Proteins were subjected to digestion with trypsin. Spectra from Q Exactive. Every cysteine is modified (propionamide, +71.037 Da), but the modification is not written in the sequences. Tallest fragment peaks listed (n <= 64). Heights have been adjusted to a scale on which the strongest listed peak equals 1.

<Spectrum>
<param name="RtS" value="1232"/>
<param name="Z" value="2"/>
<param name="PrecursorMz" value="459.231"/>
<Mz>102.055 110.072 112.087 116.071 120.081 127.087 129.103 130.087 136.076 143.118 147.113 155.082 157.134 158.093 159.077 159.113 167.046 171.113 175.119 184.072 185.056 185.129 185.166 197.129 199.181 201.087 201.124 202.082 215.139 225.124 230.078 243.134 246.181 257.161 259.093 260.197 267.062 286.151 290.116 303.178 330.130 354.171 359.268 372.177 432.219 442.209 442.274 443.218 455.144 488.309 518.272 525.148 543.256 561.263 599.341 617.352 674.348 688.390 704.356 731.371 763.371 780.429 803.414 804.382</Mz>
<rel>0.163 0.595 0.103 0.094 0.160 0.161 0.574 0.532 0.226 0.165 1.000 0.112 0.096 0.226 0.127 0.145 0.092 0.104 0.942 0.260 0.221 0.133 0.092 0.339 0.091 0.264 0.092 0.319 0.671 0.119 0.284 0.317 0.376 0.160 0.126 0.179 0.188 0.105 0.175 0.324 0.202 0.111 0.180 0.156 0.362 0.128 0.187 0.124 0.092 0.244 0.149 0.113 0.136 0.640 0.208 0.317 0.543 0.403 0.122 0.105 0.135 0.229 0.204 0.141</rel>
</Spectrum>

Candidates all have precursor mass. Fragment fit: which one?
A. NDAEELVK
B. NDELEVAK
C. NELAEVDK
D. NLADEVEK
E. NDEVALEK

Option A. Matches (b and y ions) = 8 for A, 4 for B, 2 for C, 2 for D and 4 for E.

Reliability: 90%
Fragment matches:
y1: 147.113
y2: 246.181
y3: 359.268
y4: 488.309
y5: 617.352
y6: 688.390
y7: 803.414
b2: 230.078
y1-H2O: 129.103
y1-NH3: 130.087
y5-H2O: 599.341
a2: 202.082
internal AEE: 330.130
internal EEL: 372.177
internal AEEL: 443.218
imm(E): 102.055